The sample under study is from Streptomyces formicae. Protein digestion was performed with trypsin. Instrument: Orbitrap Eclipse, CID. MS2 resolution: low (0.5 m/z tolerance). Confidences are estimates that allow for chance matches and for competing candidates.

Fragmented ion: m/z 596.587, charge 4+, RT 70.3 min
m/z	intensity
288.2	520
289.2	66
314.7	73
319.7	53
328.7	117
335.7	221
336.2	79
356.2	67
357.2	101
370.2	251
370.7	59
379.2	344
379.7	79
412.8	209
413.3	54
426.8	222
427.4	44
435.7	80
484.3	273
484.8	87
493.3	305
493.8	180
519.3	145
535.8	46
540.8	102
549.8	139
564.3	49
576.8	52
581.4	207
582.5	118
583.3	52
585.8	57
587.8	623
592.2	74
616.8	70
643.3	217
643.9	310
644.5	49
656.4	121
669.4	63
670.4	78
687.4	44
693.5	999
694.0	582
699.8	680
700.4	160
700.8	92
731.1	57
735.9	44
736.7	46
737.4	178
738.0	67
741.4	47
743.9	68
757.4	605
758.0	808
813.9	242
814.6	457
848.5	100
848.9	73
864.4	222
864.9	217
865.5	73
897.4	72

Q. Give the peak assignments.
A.
m/z 288.2: y2 +LR
m/z 670.4: y5 +RPE
m/z 335.7: y5^2
m/z 564.3: y10^2
m/z 643.3: y12^2 +TG
m/z 699.8: y13^2 +L
m/z 813.9: y15^2 +ID
m/z 864.4: y16^2 +T
m/z 519.3: b2 +(tmtpro)-LT
m/z 656.4: b3 +H
m/z 328.7: b3^2
m/z 379.2: b4^2 +T
m/z 435.7: b5^2 +I
m/z 493.3: b6^2 +D
m/z 549.8: b7^2 +L
m/z 737.4: b18^3
m/z 848.5: b14-H2O^2
m/z 757.4: b4 or y14^2

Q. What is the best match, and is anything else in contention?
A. {"(tmtpro)-LTHTIDLTGVTAADRPELR": 0.99}

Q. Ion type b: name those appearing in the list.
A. b2, b3, b4, b5, b6, b7 and b18.

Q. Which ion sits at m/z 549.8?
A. m/z 549.8: b7^2, the first 7 residues (LTHTIDL), charge 2+.

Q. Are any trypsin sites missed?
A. No missed cleavages.

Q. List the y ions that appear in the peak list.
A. y2, y5, y10, y12, y13, y15 and y16.